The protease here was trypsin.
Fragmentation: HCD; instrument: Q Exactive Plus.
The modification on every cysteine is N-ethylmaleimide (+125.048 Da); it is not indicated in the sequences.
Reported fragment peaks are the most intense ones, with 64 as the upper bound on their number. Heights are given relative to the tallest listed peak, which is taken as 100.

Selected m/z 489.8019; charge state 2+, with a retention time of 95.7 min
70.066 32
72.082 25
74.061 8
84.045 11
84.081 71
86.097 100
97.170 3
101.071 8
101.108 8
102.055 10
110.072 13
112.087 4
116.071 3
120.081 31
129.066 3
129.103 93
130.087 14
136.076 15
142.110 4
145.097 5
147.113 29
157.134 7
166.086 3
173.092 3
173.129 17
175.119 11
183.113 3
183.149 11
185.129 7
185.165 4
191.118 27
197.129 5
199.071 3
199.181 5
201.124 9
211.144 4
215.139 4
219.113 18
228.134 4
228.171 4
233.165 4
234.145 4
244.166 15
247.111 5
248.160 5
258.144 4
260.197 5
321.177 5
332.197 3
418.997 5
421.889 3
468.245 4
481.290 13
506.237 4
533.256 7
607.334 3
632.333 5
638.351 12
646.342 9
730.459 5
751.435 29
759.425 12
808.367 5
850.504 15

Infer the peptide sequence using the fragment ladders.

At charge 2+, a precursor m/z of 489.8019 gives a neutral mass of 977.589 Da.

y ladder from the C-terminus, baseline water + proton = 19.018:
y1 147.113: +128.095 = K
y2 234.145: +87.032 = S
y3 321.177: +87.032 = S
y4 468.245: +147.068 = F
y6 638.351: +170.106 = a mass that would fit A + V, or G + L/I
y7 751.435: +113.084 = L/I
y8 850.504: +99.069 = V
Interval from the last y ion to the full peptide (MH+): 128.09 = K

These singly charged ions give only part of the sequence: KVL<gap 170.106>FSSK. Leu and Ile weigh the same, so both are written L.

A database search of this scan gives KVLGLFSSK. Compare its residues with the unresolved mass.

Gap 170.106 -> GL (170.106)
Calculated mass 977.591 Da; observed 977.589 Da.

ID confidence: 0.99
Peak identities: {"imm. V": 72.082, "imm. K-NH3": 84.081, "imm. L/I": 86.097, "a1": 101.108, "imm. F": 120.081, "y1-H2O": 129.103, "y1-NH3": 130.087, "y1": 147.113, "b2-NH3": 211.144, "b2": 228.171, "y2": 234.145, "y3": 321.177, "y4": 468.245, "precursor-NH3++": 481.290, "y6": 638.351, "y7": 751.435, "y8": 850.504}